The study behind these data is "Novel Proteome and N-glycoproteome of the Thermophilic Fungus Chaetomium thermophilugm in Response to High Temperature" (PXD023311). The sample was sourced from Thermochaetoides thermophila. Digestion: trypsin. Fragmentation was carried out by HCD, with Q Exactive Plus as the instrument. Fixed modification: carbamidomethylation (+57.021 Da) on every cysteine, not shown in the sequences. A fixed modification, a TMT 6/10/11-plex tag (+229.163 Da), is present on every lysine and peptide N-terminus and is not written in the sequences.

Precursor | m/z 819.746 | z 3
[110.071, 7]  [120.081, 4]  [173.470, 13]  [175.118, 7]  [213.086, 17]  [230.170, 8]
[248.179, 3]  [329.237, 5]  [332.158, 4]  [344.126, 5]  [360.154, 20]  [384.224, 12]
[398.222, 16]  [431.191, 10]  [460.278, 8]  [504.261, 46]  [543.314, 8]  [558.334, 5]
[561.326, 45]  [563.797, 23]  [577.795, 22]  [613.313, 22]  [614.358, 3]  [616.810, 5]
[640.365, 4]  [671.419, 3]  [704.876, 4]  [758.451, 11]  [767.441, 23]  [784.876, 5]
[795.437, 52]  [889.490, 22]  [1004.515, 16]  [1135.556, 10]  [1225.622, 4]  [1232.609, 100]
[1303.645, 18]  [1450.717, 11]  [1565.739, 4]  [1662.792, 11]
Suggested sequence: VMTPHPDFAPMDMSIQAALR
Certainty: almost certain
Modifications: only the fixed ones | Elemental formula: C105[13C]4H174N27[15N]O30S3 | Calculated mass: 2456.2217 Da | Matched intensity: 92% | Cleavages seen: 15 of 19 | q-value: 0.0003 | From protein: Putative 40S ribosomal protein (CTHT_0018890, G0S2Y0) | Residues the ladder does not order: P4-H5, Q16-L19
Labelled peaks: {"y1 +R": 175.12, "y5": 558.33, "y6 +I": 671.42, "y7 +S": 758.45, "y8 +M": 889.49, "y9 +D": 1004.52, "y10 +M": 1135.56, "y11 +P": 1232.61, "y11(2+)": 616.81, "y12 +A": 1303.65, "y13 +F": 1450.72, "y14 +D": 1565.74, "y15 +P": 1662.79, "b1 +V": 329.24, "b2 +M": 460.28, "b3 +T": 561.33, "b5 +PH": 795.44, "b5(2+)": 398.22, "b7(2+) +PD": 504.26, "b8(2+) +F": 577.80, "b9 +A": 1225.62, "b9(2+)": 613.31, "b12(2+) +PMD": 784.88, "b3-H2O": 543.31, "b4-H2O": 640.37, "a5": 767.44, "internal PD": 213.09, "internal PMD": 344.13, "internal PDF": 360.15, "internal IQAA": 384.22, "internal PDFA": 431.19, "H immonium": 110.07, "F immonium": 120.08, "tag ion": 230.17}